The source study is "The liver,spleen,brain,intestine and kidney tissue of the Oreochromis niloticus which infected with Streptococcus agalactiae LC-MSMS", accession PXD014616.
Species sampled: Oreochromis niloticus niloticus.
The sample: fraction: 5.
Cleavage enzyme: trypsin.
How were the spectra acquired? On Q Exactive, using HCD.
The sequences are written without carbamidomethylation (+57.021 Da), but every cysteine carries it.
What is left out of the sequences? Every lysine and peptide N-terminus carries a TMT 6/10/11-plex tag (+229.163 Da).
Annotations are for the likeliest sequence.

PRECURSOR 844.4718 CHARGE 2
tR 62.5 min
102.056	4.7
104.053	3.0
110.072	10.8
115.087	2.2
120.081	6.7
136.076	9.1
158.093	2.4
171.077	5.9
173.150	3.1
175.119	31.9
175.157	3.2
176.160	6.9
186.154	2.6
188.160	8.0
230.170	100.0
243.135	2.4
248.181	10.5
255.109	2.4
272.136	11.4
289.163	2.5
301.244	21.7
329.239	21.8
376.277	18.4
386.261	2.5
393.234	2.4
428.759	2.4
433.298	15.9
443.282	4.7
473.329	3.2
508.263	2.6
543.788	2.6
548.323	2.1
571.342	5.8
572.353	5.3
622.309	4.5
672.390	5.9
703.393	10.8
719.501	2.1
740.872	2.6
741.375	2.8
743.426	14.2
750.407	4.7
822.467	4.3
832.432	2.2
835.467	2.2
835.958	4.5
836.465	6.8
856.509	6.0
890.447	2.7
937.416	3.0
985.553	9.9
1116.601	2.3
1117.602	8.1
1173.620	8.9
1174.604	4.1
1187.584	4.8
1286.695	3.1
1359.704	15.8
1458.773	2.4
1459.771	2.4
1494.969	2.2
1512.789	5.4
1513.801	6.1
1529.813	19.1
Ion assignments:
mz,ion
175.12,y1 +R
289.16,y2 +N
572.35,y5 +GLI
703.39,y6 +M
832.43,y7 +E
1117.60,y10 +TAL
1359.70,y13 +GGQ
329.24,b1 +V
386.26,b2 +G
443.28,b3 +G
571.34,b4 +Q
672.39,b5 +T
743.43,b6 +A
856.51,b7 +L
985.55,b8 +E
1116.60,b9 +M
1173.62,b10 +G
1286.70,b11 +L
158.09,y1-NH3
272.14,y2-NH3
301.24,a1
835.47,precursor-H2O^2
835.96,precursor-NH3^2
243.14,int. LE
102.06,imm(E)
104.05,imm(M)
230.17,intact tag
836.47,precursor-NH3^2 isotope
Putative peptide: VGGQTALEMGLINR (confidence 0.99)
Formula: C69[13C]4H127N20[15N]O22S; Explained intensity: 62%; Bond coverage: 13 of 13; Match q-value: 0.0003; Taxon: Oreochromis niloticus; Observed mass: 1686.929 Da; Order taken from the database: none